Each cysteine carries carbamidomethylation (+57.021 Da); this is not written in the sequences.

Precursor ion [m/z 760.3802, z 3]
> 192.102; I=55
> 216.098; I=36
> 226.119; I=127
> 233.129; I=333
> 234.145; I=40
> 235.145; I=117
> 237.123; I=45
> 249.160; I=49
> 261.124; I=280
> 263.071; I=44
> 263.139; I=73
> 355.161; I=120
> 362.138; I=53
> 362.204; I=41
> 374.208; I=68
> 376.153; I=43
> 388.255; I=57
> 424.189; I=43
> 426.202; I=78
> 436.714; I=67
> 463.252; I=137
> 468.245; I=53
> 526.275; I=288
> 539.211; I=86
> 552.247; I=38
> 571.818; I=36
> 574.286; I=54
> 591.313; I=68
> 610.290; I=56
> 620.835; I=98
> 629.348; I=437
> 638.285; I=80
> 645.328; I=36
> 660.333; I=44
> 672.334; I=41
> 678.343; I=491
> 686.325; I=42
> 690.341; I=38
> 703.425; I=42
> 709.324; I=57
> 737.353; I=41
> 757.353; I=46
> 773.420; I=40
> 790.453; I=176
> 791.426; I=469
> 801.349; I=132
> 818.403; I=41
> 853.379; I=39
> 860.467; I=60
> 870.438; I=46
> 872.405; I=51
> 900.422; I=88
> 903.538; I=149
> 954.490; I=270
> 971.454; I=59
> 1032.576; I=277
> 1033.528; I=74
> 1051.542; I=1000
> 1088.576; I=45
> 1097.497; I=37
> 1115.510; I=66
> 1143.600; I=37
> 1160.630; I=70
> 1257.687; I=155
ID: YVYIM(+15.99)DVASGIPYISQTQSK 0.99
Molecular formula: C103H159N23O33S
Cleavages seen: 15 of 19
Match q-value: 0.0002
Precursor neutral mass: 2278.119 Da
Stretches of unproven order: Y1-V2, I4-M5, S9-G10, S19-K20
Identified fragments:
> 192.102; I=55 [?]
> 216.098; I=36 [internal SQ]
> 226.119; I=127 [?]
> 233.129; I=333 [internal PY-CO]
> 234.145; I=40 [y2]
> 235.145; I=117 [a2]
> 237.123; I=45 [?]
> 249.160; I=49 [?]
> 261.124; I=280 [internal PY]
> 263.071; I=44 [internal M(+15.99)D]
> 263.139; I=73 [b2]
> 355.161; I=120 [?]
> 362.138; I=53 [internal M(+15.99)DV]
> 362.204; I=41 [y3]
> 374.208; I=68 [internal IPY]
> 376.153; I=43 [internal IM(+15.99)D]
> 388.255; I=57 [?]
> 424.189; I=43 [internal YIM(+15.99)]
> 426.202; I=78 [b3]
> 436.714; I=67 [?]
> 463.252; I=137 [y4]
> 468.245; I=53 [?]
> 526.275; I=288 [y9++]
> 539.211; I=86 [?]
> 552.247; I=38 [?]
> 571.818; I=36 [?]
> 574.286; I=54 [y5-NH3]
> 591.313; I=68 [y5]
> 610.290; I=56 [?]
> 620.835; I=98 [?]
> 629.348; I=437 [?]
> 638.285; I=80 [?]
> 645.328; I=36 [?]
> 660.333; I=44 [y6-H2O]
> 672.334; I=41 [?]
> 678.343; I=491 [y6]
> 686.325; I=42 [b5]
> 690.341; I=38 [?]
> 703.425; I=42 [?]
> 709.324; I=57 [?]
> 737.353; I=41 [b6-CH4SO]
> 757.353; I=46 [?]
> 773.420; I=40 [y7-H2O]
> 790.453; I=176 [?]
> 791.426; I=469 [y7]
> 801.349; I=132 [b6]
> 818.403; I=41 [?]
> 853.379; I=39 [?]
> 860.467; I=60 [?]
> 870.438; I=46 [?]
> 872.405; I=51 [?]
> 900.422; I=88 [b7]
> 903.538; I=149 [?]
> 954.490; I=270 [y8]
> 971.454; I=59 [b8]
> 1032.576; I=277 [?]
> 1033.528; I=74 [y9-H2O]
> 1051.542; I=1000 [y9]
> 1088.576; I=45 [?]
> 1097.497; I=37 [b10-H2O]
> 1115.510; I=66 [b10]
> 1143.600; I=37 [?]
> 1160.630; I=70 [?]
> 1257.687; I=155 [?]

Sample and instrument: The sample is from Segatella baroniae B14. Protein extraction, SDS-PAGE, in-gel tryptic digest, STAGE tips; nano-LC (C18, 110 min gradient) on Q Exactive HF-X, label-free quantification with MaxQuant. Sample details: strain: B14; material: cells; medium: M2-B. The protease here was trypsin. Spectra were acquired by HCD fragmentation.